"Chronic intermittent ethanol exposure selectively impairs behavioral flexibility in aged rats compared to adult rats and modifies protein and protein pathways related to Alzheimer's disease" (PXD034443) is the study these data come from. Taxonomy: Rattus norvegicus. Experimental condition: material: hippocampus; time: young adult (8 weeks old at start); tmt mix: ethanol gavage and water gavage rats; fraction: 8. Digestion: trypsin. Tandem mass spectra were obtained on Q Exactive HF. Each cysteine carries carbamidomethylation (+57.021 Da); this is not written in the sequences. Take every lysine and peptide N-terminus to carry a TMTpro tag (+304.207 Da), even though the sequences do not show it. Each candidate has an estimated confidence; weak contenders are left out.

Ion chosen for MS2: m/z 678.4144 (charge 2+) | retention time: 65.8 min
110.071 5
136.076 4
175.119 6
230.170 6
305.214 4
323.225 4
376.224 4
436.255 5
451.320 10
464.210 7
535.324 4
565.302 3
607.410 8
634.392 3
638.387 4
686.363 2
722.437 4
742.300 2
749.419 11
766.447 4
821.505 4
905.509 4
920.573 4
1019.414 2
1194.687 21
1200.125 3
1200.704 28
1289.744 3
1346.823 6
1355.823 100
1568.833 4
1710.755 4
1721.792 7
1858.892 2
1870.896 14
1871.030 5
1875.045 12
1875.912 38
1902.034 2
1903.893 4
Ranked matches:
* MVVDGVK	0.98
Chemical formula: C48[13C]14H108N10[15N]4O16S; Error: +0.2 ppm; Intensity explained: 44%; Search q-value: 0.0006; From protein: Creatine kinase B-type (Ckb, P07335); Position in protein: 352-358; Taxon: Rattus norvegicus; Measured neutral mass: 1354.814 Da; Residues the ladder does not order: G5-V6
Labelled peaks: 305.21: whole tag; 436.26: b1; 451.32: y1; 535.32: b2; 607.41: y3; 634.39: b3; 722.44: y4; 749.42: b4; 821.51: y5; 905.51: b6; 920.57: y6; 1355.82: parent